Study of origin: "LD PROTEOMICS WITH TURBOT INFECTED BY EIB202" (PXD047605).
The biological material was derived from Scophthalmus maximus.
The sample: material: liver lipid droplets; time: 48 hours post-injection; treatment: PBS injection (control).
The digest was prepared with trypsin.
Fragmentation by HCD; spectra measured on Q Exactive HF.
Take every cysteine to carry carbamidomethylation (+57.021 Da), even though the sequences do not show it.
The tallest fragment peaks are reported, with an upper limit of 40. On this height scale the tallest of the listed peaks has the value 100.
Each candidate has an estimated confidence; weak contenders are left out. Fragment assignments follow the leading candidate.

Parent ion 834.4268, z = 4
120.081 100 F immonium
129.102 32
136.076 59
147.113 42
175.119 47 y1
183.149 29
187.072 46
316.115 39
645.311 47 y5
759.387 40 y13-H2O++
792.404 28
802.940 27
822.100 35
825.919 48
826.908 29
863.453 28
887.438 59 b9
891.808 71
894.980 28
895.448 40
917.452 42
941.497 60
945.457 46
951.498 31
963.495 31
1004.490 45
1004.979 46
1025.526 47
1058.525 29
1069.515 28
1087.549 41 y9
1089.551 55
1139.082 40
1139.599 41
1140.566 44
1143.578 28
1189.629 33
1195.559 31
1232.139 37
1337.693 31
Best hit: ALQTASSLDEGLSQVVSLGPFFSLELQNNNR - 0.60
Observed mass: 3333.678 Da